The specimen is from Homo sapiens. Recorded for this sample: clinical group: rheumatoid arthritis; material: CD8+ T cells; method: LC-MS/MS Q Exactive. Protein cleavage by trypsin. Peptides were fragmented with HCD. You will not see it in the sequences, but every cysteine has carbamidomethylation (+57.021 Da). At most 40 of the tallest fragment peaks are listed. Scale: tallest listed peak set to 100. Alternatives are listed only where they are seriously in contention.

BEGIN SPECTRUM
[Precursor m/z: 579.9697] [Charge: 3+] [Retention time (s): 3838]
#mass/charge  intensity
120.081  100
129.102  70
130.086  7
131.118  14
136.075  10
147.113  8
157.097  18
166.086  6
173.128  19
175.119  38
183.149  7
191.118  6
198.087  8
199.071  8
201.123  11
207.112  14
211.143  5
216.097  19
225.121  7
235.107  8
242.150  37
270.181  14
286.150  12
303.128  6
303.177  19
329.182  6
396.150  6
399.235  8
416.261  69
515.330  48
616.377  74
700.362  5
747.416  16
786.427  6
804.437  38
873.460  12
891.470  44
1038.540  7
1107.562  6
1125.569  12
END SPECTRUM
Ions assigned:
- 120.081: imm(F)
- 129.102: a(2)
- 157.097: b(2)
- 173.128: internal-TV-CO
- 175.119: y(1)
- 198.087: internal-QS-H2O
- 201.123: internal-TV
- 207.112: internal-SF-CO
- 216.097: internal-QS
- 235.107: internal-SF
- 242.150: internal-LQ
- 270.181: b(3)
- 286.150: y(2)-NH3
- 303.128: internal-SQS
- 303.177: y(2)
- 329.182: internal-LQS
- 399.235: y(3)-NH3
- 416.261: y(3)
- 515.330: y(4)
- 616.377: y(5)
- 700.362: b(7)
- 747.416: y(6)
- 786.427: y(7)-H2O
- 804.437: y(7)
- 873.460: y(8)-H2O
- 891.470: y(8)
- 1038.540: y(9)
- 1107.562: y(10)-H2O
- 1125.569: y(10)
Possible identities:
#1 GVLQSQSFSGMTVLQR | 0.99
Mods: none | Chemical formula: C74H124N22O24S | Theoretical neutral mass: 1736.8880 Da | Precursor mass error: -0.4 ppm | Matched intensity: 90% | Bonds covered: 12 of 15 | Protein: Platelet glycoprotein V (GP5, P40197) | Position in protein: 63-78 | Species: Homo sapiens | Residues whose order the peaks leave open: G1-V2, Q4-Q6